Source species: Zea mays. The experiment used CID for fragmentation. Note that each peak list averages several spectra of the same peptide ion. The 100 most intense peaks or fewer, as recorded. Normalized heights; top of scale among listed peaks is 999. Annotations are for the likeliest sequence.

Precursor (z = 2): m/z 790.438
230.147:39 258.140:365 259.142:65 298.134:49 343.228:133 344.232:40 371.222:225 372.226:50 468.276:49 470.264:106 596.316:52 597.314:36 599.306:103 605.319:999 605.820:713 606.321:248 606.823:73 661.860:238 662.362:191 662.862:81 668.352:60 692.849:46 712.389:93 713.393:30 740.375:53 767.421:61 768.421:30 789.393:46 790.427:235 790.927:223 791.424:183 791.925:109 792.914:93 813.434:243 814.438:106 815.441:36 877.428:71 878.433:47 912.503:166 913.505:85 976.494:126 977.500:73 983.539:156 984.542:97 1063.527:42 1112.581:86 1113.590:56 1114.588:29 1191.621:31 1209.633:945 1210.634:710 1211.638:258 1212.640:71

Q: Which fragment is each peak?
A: 470.264 = y4; 599.306 = y5; 712.389 = y6; 813.434 = y7; 912.503 = y8; 983.539 = y9; 1112.581 = y10; 1209.633 = y11; 605.319 = y11^2+; 661.860 = y12^2+; 258.140 = b3; 371.222 = b4; 468.276 = b5; 668.352 = b7; 767.421 = b8; 1191.621 = y11-H2O; 596.316 = y11-H2O^2+; 230.147 = a3; 343.228 = a4; 790.427 = precursor^2+; 298.134 = PEA internal; 259.142 = b3 M+1; 344.232 = a4 M+1; 372.226 = b4 M+1; 605.820 = y11^2+ M+1; 606.321 = y11^2+ M+2; 606.823 = y11^2+ M+3; 662.362 = y12^2+ M+1; 662.862 = y12^2+ M+2; 713.393 = y6 M+1; 768.421 = b8 M+1; 790.927 = precursor^2+ M+1; 791.424 = precursor^2+ M+2; 791.925 = precursor^2+ M+3; 814.438 = y7 M+1; 815.441 = y7 M+2; 913.505 = y8 M+1; 984.542 = y9 M+1; 1113.590 = y10 M+1; 1114.588 = y10 M+2; 1210.634 = y11 M+1; 1211.638 = y11 M+2; 1212.640 = y11 M+3

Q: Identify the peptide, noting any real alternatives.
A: {"SGIIPEAVTLEHVSK": "99%"}

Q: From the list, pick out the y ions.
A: y4, y5, y6, y7, y8, y9, y10, y11 and y12.

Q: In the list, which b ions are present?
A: b3, b4, b5, b7 and b8.

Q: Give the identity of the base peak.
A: m/z 605.319 represents y11^2+, namely the last 11 residues (PEAVTLEHVSK), charge 2+.

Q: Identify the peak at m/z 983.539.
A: At m/z 983.539 the ion is y9, which denotes the last 9 residues (AVTLEHVSK), charge 1+.